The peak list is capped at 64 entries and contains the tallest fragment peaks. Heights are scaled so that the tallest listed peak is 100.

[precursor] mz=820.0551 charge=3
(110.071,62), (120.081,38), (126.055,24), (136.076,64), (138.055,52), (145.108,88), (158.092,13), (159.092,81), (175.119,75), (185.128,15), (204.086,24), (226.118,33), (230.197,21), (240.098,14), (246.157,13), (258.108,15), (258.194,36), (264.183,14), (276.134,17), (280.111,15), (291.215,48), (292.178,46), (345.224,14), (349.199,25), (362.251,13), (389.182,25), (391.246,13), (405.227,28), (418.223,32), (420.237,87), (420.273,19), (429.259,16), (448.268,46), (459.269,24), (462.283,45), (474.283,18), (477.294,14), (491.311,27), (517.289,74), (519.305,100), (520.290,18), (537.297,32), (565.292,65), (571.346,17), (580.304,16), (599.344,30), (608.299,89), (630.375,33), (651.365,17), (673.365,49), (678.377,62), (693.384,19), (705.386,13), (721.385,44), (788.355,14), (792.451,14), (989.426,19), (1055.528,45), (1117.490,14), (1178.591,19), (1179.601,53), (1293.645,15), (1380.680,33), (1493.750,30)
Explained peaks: {"175.119": "y1", "405.227": "y3", "788.355": "y6", "989.426": "y8", "1117.490": "y9", "258.194": "b1", "418.223": "b2", "565.292": "b3", "678.377": "b4", "158.092": "y1-NH3", "230.197": "a1", "537.297": "a3", "389.182": "PQY internal", "110.071": "imm(H)", "120.081": "imm(F)", "136.076": "imm(Y)", "145.108": "intact tag"}
Potential peptides:
#1 (+144.10)-IC(+57.02)FIPQYQFQSNHMDMVR (prob. 99%)
Chemical formula: C106[13C]3H164N29[15N]O29S3
Calculated monoisotopic mass: 2457.1514 Da
Precursor mass error: -3.2 ppm
Explained intensity: 32%
Bonds covered: 9 of 17
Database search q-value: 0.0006
From protein: 5-formyltetrahydrofolate cyclo-ligase (Mthfsl, L7N466)
Species: Mus musculus
Order not fixed by the main ion series: P5-F9, S11-N12, H13-D15, M16-V17

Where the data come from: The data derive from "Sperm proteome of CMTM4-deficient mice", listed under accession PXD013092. Source organism: Mus musculus. The sample: material: sperm; itraq mix: Cmtm4 knockout and wild type. Digestion of the proteins employed trypsin. For these measurements the instrument was Q Exactive.